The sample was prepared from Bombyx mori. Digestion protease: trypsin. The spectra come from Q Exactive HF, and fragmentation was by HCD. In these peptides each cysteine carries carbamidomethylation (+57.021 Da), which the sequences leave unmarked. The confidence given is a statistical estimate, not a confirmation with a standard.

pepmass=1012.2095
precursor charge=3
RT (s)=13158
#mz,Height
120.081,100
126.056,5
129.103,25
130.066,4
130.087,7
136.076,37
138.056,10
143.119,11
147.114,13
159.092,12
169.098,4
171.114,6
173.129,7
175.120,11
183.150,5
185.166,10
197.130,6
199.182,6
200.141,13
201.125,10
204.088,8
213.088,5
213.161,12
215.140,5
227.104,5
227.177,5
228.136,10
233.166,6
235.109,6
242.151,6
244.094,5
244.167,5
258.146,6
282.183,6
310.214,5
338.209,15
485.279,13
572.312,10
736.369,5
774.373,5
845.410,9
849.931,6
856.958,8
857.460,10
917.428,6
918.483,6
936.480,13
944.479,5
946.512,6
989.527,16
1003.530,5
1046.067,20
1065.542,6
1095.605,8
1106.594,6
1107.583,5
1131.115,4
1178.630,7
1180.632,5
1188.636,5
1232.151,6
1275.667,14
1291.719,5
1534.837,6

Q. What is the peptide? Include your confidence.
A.
1) [Gln->pyro-Glu]-QLLFSSDAVLSENISGVILFHETLYQK: confident

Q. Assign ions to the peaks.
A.
F immonium	120.081
y1-H2O	129.103
y1-NH3	130.087
Y immonium	136.076
int. AV-CO	143.119
y1	147.114
int. AV	171.114
int. LS-CO	173.129
int. VL-CO	185.166
a2	197.130
int. LL-CO	199.182
int. NI-CO	200.141
int. LS	201.125
int. VL	213.161
int. TL	215.140
int. LL	227.177
int. NI	228.136
int. FS	235.109
int. EN	244.094
y2-NH3	258.146
a3	310.214
b3	338.209
b4	485.279
b5	572.312
b7	774.373
b8	845.410
y7	918.483
b9	944.479
y17++	989.527
y18++	1046.067
y8	1065.542
y19++	1095.605
y20++	1131.115
y9	1178.630
y21++	1188.636
y22++	1232.151
y23++	1275.667
y10	1291.719
y13	1534.837

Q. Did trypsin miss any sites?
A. Count: 0.

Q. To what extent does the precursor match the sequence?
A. m/z (calc) = 1012.1972; error = +12.1 ppm.

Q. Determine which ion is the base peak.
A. m/z 120.081, ion F immonium, the immonium ion of phenylalanine.